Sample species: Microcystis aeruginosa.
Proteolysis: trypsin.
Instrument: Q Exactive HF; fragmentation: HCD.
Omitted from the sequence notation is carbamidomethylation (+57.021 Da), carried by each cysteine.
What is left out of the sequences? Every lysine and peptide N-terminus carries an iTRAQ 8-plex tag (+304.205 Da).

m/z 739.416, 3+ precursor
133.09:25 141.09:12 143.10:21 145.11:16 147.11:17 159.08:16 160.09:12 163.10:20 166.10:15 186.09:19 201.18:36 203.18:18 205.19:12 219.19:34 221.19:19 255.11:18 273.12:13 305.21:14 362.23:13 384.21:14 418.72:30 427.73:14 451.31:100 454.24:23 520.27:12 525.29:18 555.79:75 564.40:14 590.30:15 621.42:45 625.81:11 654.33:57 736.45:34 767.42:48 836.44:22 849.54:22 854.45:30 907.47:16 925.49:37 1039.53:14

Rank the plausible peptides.
GYQ[+0.9840]LSANASAVLDGIK, secure

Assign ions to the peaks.
y1 at 451.31; b3 at 654.33; b4 at 767.42; y3 at 621.42; b6 at 925.49; y4 at 736.45; b5 at 854.45; y5 at 849.54; b5-H2O at 836.44; int AN at 186.09; int SAN-H2O at 255.11; b2 at 525.29; b6-H2O at 907.47; int SA at 159.08; b7 at 1039.53; y2 at 564.40; b1 at 362.23; int SAN at 273.12

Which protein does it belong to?
Water-soluble carotenoid protein (MAE_18910, B0JWN3), residues 128 to 143.